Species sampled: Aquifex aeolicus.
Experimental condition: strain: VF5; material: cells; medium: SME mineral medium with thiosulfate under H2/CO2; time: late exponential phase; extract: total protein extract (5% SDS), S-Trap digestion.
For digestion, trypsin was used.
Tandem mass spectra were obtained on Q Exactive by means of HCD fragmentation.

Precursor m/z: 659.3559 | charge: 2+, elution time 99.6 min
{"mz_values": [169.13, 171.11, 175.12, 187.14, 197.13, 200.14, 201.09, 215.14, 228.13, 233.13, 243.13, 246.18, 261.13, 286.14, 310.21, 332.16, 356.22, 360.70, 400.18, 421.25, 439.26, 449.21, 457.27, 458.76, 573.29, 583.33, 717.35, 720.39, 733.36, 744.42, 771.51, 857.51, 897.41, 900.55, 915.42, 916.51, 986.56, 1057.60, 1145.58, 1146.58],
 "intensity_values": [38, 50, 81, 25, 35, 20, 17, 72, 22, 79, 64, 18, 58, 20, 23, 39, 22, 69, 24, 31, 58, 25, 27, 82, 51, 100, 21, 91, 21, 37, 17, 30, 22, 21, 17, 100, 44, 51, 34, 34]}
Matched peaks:
197.13 → b2-CH4SO
233.13 → a2
246.18 → y2
261.13 → b2
332.16 → b3
400.18 → internal GENV
744.42 → y7
857.51 → y8
986.56 → y9
1057.60 → y10
Top hit: M[+15.9949]LAELGENVVVK
Chance of being right: 90%
Precursor mass error: -2.8 ppm; Explained intensity: 25%; Bond coverage: 5 of 11; Source protein: Probable transaldolase (tal, O66520); Taxon: Aquifex aeolicus; Neutral mass: 1316.697 Da; Residues the ladder does not order: M1-L2, G6-V10, V11-K12